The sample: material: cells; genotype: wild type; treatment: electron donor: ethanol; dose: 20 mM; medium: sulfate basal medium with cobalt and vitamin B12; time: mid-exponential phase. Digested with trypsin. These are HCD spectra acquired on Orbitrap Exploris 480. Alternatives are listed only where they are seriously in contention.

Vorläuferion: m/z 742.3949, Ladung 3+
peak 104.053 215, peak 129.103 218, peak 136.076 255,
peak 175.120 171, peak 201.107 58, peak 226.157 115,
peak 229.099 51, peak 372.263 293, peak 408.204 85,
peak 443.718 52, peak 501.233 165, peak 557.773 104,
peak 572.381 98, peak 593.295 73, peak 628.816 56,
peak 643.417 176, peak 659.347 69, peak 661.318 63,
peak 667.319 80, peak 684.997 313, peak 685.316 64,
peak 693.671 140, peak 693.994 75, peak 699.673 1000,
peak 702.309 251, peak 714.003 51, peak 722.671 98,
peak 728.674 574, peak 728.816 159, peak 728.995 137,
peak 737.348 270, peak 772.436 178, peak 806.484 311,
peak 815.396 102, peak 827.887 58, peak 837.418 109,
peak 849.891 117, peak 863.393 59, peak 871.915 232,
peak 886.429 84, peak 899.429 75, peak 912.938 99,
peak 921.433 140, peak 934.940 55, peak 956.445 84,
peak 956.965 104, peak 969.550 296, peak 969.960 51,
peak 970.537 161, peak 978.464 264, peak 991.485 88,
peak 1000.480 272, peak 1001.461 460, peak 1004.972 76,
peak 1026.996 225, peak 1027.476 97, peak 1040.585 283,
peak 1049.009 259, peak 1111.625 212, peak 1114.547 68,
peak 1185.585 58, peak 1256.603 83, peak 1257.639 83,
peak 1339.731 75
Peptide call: KQSDENIADLAAYYASLPKK
Confidence in the match: 99%
Alternatives: none
Formula: C99H157N25O33 | Monoisotopic mass: 2224.1376 Da | Mass error: +11.4 ppm | Intensity explained: 37% | Source protein: Cytochrome C (C3Y92_17290, A0A4P6HNS2) | Measured neutral mass: 2224.163 Da | Stretches of unproven order: K1-N6, S16-L17, P18-K20
Peaks accounted for:
ion	m/z
y3	372.263
y5	572.381
y6	643.417
y7	806.484
y8	969.550
y9	1040.585
y10	1111.625
y12	1339.731
b6	702.309
b7	815.396
b7(2+)	408.204
b8	886.429
b8(2+)	443.718
b9	1001.461
b9(2+)	501.233
b10	1114.547
b10(2+)	557.773
b11	1185.585
b11(2+)	593.295
b12	1256.603
b12(2+)	628.816
y1-18	129.103
immonium Y	136.076